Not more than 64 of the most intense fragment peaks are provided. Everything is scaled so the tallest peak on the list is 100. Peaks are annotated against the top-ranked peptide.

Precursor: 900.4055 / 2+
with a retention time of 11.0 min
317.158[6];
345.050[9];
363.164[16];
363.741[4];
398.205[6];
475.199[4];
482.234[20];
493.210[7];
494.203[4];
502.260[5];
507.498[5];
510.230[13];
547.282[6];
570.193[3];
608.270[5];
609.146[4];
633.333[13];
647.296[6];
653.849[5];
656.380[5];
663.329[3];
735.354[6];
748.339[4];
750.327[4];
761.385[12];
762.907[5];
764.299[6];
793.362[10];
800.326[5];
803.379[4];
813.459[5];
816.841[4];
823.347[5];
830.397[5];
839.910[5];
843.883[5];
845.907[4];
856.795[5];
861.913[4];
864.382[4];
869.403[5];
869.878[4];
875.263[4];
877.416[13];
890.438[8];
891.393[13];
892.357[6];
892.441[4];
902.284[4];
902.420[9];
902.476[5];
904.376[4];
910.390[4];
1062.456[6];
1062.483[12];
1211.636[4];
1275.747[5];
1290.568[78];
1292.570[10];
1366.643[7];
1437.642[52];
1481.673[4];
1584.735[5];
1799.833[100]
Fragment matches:
b3+	363.164
b4+	510.230
y6+	633.333
y8+	761.385
y9+	890.438
precursor-H2O++	891.393
b8-H2O+	892.357
b8+	910.390
y11+	1062.483
y13+	1290.568
y14+	1437.642
y15+	1584.735
Likeliest peptide: (+57.02)-GTFFPMGDEGASSQVGR
Conf.: 0.40

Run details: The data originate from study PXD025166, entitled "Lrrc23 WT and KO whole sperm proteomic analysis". Taxon: Mus musculus. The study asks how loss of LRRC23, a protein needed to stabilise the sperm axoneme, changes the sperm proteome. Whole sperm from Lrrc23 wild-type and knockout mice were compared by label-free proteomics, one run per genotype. Sperm lysed in 6 M urea, methanol-chloroform precipitation, Rapigest, DTT reduction, iodoacetamide alkylation, in-solution trypsin digestion, C18 tip cleanup; nanoLC C18 18-min gradient on timsTOF Pro, positive mode. Experimental condition: material: sperm; genotype: Lrrc23 knockout; extract: urea lysate, trypsin digest. The peptides result from digestion with trypsin. The measurements were made on timsTOF Pro.